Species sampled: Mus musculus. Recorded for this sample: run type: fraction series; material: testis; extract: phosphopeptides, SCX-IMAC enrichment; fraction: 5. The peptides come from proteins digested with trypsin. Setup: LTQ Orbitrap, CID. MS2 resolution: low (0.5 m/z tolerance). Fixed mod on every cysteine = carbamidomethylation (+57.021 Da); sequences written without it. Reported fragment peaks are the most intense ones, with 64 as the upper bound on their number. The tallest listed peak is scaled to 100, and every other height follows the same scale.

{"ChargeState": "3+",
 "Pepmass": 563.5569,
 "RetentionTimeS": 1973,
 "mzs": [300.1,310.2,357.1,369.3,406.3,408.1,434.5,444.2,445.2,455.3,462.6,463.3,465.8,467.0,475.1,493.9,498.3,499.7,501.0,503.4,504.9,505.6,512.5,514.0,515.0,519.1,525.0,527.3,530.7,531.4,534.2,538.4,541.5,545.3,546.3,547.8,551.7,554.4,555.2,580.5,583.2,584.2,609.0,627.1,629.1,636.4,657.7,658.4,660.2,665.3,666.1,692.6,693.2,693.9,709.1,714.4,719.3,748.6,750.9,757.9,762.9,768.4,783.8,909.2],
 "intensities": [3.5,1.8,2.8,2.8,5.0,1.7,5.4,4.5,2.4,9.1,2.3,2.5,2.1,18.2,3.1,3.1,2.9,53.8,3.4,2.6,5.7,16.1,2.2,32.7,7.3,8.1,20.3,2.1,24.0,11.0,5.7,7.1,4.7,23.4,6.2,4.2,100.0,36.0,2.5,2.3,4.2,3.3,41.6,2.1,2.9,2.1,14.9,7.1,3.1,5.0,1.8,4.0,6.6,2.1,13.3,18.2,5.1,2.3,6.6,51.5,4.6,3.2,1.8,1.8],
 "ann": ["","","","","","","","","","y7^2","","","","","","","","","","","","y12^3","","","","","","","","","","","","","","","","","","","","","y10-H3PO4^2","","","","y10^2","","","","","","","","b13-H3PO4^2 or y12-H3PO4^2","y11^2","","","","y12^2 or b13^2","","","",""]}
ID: SSSLGS(ph)T(ph)PHEELER, probability 0.99
Chemical formula: C62H103N19O32P2
Theoretical neutral mass: 1687.6492 Da
Error: -0.2 ppm
Matched intensity: 25%
Bond coverage: 4 of 13
Protein: Eukaryotic translation initiation factor 4E transporter (Eif4enif1, Q9EST3)
Protein positions: 350-363
Observed mass: 1687.649 Da